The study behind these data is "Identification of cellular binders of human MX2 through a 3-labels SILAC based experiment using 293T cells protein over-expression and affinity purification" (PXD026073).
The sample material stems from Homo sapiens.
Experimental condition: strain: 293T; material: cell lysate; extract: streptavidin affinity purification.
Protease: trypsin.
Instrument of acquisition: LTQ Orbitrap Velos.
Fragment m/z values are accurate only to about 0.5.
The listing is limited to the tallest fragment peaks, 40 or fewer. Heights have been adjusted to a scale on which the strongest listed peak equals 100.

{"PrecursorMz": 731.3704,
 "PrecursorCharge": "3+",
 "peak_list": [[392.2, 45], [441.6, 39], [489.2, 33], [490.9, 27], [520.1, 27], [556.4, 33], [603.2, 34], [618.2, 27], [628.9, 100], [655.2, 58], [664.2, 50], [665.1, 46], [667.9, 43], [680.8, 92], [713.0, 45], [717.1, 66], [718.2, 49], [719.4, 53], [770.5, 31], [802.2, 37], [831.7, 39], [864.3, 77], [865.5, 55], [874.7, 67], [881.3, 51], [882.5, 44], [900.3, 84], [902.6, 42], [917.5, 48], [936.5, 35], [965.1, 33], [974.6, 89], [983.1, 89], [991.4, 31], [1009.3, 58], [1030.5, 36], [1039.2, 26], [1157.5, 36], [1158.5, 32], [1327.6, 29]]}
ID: LLLEAMDELEVAFN[Deamidated]NTNVR
Conf.: medium
Alternatives: LLLEAMDELEVAFNN[Deamidated]TNVR (very low)
The site of the modification is ambiguous.
Protein: Acetyl-CoA carboxylase 1 (ACACA, Q13085); Protein's organism: Homo sapiens; Measured neutral mass: 2191.089 Da
Fragment matches, taking the likeliest candidate:
489.2 y4
603.2 y5
936.5 y8
1157.5 b10
628.9 b11^2+
1327.6 b12
664.2 b12^2+
1009.3 b18^2+
1158.5 b10 iso1